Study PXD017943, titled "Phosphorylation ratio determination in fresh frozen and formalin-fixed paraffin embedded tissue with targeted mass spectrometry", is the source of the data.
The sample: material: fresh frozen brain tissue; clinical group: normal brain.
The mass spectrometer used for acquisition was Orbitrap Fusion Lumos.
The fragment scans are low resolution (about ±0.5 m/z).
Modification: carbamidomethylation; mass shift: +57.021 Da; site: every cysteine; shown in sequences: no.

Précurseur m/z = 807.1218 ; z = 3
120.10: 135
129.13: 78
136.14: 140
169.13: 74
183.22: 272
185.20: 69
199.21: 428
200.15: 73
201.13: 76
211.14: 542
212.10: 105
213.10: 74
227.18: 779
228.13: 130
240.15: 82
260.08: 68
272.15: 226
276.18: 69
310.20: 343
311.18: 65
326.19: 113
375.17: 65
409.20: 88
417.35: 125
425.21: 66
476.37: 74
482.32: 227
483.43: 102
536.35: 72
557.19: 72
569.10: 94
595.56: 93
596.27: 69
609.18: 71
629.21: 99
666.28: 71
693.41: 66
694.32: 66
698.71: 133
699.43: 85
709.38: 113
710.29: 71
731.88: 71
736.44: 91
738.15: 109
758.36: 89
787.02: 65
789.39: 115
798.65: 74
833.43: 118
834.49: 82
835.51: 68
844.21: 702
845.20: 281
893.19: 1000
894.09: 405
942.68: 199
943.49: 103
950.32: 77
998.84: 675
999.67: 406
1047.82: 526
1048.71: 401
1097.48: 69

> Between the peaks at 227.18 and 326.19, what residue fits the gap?
Gap 99.01: valine (V), residue mass 99.07.

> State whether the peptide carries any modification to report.
Yes. To be listed: phosphorylation on S17.

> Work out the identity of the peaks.
y2 +PR (272.15) | y4 +PL (482.32) | y13(2+) (787.02) | y15(2+) +PD (893.19) | y18(2+) +PLV (1047.82) | y18(3+) (698.71) | y19(3+) +V (731.88) | b2 +LL (227.18) | b3 +V (326.19) | b5 +PL (536.35) | y5-98(2+) (276.18) | y13-98(2+) (738.15) | y17-98(2+) (950.32) | a2 (199.21) | y15-98(2+) or y14(2+) (844.21) | y16(2+) or b9-18 (942.68) | y17(2+) or y18-98(2+) (998.84)

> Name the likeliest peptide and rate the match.
LLVPLVPDLQDVAQLRS[Phospho]PLPR (secure, 99%)

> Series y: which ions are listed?
y2, y4, y13, y15, y18 and y19.

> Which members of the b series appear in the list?
b2, b3 and b5.

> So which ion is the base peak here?
Ion y15(2+) is the peak at m/z 893.19: the last 15 residues (PDLQDVAQLRSPLPR), charge 2+.

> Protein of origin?
Extended synaptotagmin-1 (ESYT1, Q9BSJ8), residues 308 to 328.